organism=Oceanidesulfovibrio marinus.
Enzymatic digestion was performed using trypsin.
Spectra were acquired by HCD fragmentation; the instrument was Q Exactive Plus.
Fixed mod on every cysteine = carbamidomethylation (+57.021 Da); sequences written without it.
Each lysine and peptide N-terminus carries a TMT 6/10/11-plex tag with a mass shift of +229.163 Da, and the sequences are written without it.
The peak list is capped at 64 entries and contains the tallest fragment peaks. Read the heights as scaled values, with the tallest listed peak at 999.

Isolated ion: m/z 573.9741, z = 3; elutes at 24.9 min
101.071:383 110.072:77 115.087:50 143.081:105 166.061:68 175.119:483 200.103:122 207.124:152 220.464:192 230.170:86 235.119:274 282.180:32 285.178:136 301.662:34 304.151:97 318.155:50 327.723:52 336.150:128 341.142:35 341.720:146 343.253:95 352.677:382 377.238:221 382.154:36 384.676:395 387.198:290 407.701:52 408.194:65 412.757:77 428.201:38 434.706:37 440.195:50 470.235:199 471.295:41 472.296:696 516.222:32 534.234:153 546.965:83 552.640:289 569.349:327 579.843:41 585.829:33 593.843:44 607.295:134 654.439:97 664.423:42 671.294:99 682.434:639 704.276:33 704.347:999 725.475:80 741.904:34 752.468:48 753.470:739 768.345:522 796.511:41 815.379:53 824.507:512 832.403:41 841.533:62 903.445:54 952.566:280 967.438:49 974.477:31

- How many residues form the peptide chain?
  13 amino acid residues.

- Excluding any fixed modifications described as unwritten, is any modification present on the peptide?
  Yes. The peptide carries the following: oxidation on M10.

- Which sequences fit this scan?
  LEPLAAQPHM[Oxidation]PDR
Conf.: 99%

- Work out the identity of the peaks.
  - 101.071: imm Q
- 110.072: imm H
- 115.087: internal AA-CO
- 143.081: internal AA
- 175.119: y1
- 200.103: internal AQ
- 207.124: internal PH-CO
- 230.170: tag ion
- 235.119: internal PH
- 282.180: internal PLA
- 304.151: y5-CH4SO++
- 336.150: y5++
- 343.253: b1
- 352.677: y6-CH4SO++
- 382.154: internal PHM[Oxidation]
- 384.676: y6++
- 387.198: y3
- 440.195: y7-NH3++
- 470.235: y4-CH4SO
- 472.296: b2
- 516.222: y4-H2O
- 534.234: y4
- 552.640: precursor-CH4SO+++
- 569.349: b3
- 593.843: b9++
- 607.295: y5-CH4SO
- 654.439: a4
- 664.423: b4-H2O
- 671.294: y5
- 682.434: b4
- 704.347: y6-CH4SO
- 725.475: a5
- 753.470: b5
- 768.345: y6
- 796.511: a6
- 824.507: b6
- 832.403: y7-CH4SO
- 903.445: y8-CH4SO
- 952.566: b7
- 967.438: y8
- 974.477: y9-CH4SO

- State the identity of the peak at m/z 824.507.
  m/z 824.507, ion b6, the first 6 residues (LEPLAA), charge 1+.

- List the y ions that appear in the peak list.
  y1, y3, y4, y5, y6 and y8.

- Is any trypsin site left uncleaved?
  The peptide contains none.